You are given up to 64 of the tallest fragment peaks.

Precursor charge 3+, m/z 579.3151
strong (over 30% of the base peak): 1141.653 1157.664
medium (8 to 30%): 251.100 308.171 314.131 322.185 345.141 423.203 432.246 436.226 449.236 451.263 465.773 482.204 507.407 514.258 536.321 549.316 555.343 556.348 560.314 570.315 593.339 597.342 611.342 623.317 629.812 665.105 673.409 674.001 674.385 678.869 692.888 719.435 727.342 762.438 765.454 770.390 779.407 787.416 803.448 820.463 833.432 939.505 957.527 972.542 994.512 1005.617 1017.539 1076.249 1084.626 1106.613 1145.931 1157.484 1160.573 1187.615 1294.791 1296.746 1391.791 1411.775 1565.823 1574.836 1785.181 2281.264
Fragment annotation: b11 at 1141.653, b3 at 308.171, y6 at 779.407, y13 at 1565.823, y3 at 482.204, b13 at 1391.791, b4 at 436.226, b5 at 549.316, b9-H2O at 939.505, y2 at 345.141, internal-HLA at 322.185, b9 at 957.527, b8-NH3 at 803.448, y10 at 1187.615, b8 at 820.463
Ranked matches:
- GLHQLGLTHLAIHYY: 99%
Modifications: none | Chemical formula: C82H122N22O20 | Theoretical neutral mass: 1734.9206 Da | Precursor mass error: +1.7 ppm | Share of listed intensity explained: 33% | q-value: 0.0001 | Protein: General transcription factor IIIC, polypeptide 3 (Gtf3c3, Q3TMP1) | Position in protein: 816-830 | Taxon: Mus musculus | Cleavage: one end was not made by the enzyme | Order taken from the database: G1-L2, G6-T8, L10-A11

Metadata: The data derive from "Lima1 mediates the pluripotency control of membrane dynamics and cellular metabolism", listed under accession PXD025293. The sample was taken from Mus musculus. The study examines the role of Lima1 in mouse embryos and pluripotent stem cells, including its control by the naive pluripotency circuit and its function in membrane blebbing and mitochondrial energetics. This proteomics dataset identifies potential Lima1 interactors by proximity-dependent biotinylation followed by enrichment of biotinylated peptides. Recorded for this sample: treatment: proximity-dependent biotinylation of Lima1 interactors; extract: anti-biotin antibody enrichment of biotinylated peptides. Proteins were cut into peptides with trypsin. Spectrometer: timsTOF Pro. Fragment m/z values are singly charged equivalents where a charge could be assigned, and as recorded otherwise.